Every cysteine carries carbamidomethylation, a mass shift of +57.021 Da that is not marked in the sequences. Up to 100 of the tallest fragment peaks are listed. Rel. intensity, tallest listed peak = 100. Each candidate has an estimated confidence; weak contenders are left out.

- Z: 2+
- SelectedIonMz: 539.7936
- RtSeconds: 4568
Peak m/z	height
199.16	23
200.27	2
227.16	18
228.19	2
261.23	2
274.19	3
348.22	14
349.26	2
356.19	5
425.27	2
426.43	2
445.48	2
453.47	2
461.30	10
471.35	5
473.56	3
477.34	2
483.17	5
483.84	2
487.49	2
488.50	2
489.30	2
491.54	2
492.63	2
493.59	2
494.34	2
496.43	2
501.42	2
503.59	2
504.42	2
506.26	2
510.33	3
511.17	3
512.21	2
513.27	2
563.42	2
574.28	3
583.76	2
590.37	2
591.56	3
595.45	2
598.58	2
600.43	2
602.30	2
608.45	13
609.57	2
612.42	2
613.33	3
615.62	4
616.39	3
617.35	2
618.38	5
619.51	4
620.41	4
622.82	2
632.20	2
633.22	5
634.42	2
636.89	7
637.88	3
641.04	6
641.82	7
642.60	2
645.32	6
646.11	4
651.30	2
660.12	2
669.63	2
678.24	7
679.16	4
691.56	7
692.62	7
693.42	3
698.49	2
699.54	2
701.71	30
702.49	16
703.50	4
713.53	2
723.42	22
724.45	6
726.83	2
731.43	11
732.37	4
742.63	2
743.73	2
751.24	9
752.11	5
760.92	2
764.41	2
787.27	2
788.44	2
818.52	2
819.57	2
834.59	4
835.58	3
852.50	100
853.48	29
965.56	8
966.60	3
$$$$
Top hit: LLEDFLSNK
ID confidence: 0.99
Modifications: none
Chemical formula: C49H79N11O16
Monoisotopic mass: 1077.5706 Da
Backbone bonds with an ion: 7 of 8
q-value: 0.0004
Source protein: Heat-inducible transcription repressor HrcA (hrcA, Q602E0)
Species: Mesomycoplasma hyopneumoniae
Measured neutral mass: 1077.573 Da
Stretches of unproven order: N8-K9
Peak annotations: y2 261.23, y3 348.22, y4 461.30, y5 608.45, y6 723.42, y7 852.50, y8 965.56, b2 227.16, b3 356.19, b4 471.35, b5 618.38, b6 731.43, b7 818.52, a2 199.16, y5 iso1 609.57, y6 iso1 724.45, b6 iso1 732.37, y7 iso1 853.48, y8 iso1 966.60

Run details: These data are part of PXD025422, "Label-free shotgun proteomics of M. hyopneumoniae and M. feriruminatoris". Organisms in this study: Mesomycoplasma hyopneumoniae 232 and Mycoplasma feriruminatoris. The sample: strain: 232; material: cells; medium: Hayflick medium without glucose with 0.5% sodium pyruvate; time: 48 h growth. Proteins were cut into peptides with trypsin. Fragmentation by CID; spectra measured on LTQ Orbitrap Velos. Low-resolution MS/MS; allow 0.5 m/z on fragment masses.